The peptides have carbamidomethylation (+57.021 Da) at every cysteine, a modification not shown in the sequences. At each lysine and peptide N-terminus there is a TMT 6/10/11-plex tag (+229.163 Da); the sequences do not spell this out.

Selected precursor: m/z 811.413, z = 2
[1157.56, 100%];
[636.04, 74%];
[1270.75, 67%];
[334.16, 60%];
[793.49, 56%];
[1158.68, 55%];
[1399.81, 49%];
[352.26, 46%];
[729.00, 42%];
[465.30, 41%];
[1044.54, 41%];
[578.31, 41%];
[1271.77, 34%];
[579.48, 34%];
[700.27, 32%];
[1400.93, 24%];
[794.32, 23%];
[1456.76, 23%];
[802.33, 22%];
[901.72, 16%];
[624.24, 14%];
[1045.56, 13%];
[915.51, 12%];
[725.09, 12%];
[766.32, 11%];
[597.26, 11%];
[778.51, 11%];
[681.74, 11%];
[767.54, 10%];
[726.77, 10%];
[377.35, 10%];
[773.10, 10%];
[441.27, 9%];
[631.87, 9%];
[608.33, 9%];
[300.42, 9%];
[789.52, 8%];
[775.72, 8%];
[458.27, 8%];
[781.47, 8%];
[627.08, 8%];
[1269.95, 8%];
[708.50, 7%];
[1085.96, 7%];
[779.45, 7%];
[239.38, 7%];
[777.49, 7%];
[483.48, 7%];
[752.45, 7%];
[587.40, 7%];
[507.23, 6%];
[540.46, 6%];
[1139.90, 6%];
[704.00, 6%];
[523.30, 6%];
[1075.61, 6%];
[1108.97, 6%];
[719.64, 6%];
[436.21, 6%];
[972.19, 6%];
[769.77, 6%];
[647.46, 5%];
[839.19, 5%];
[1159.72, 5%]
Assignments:
334.16	y3-H2O
352.26	y3
465.30	y4
540.46	b3-H2O
578.31	y5
915.51	b6
1044.54	b7
1045.56	b7 13C
1157.56	b8
1158.68	b8 13C
1270.75	b9
1271.77	b9 13C
1399.81	b10
1400.93	b10 13C
1456.76	b11
Matches:
  TLNDELEIIEGM(+15.99) - very strong, 99%
Modified residues: oxidation on M12 | Molecular formula: C66[13C]4H117N14[15N]O26S | Explained intensity: 50% | Backbone bonds with an ion: 6 of 11 | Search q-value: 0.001 | From protein: 60 kDa heat shock protein, mitochondrial (HSPD1, P10809)

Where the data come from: Biological source: Homo sapiens. Digest: trypsin. Acquisition: CID on Orbitrap Fusion. Fragment tolerance: 0.5 m/z.